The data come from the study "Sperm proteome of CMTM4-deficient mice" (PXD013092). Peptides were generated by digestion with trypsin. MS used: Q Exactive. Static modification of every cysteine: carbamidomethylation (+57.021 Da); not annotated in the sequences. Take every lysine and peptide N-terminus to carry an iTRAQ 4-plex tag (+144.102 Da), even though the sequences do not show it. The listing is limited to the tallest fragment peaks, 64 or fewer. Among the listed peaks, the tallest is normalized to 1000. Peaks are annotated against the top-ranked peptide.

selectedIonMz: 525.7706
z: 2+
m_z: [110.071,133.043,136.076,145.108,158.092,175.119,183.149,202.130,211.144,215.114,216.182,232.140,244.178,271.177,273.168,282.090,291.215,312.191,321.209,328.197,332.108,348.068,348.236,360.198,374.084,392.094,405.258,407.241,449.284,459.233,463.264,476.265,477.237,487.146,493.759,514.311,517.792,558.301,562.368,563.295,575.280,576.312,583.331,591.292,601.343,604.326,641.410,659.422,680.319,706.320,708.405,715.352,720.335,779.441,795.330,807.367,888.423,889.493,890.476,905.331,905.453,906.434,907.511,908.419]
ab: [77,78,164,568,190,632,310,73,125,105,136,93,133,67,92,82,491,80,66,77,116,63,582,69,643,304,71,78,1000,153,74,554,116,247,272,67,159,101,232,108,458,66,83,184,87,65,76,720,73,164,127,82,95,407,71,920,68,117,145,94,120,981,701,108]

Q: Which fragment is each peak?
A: 145.108: whole tag, 158.092: y1-NH3, 175.119: y1, 215.114: y2-NH3, 216.182: a1, 232.140: y2, 244.178: b1, 328.197: y3-NH3, 332.108: SED internal, 476.265: y4, 575.280: b4, 591.292: y5, 706.320: b5, 720.335: y6, 807.367: y7

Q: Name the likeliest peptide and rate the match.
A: VSEDMLGR (confidence 99%)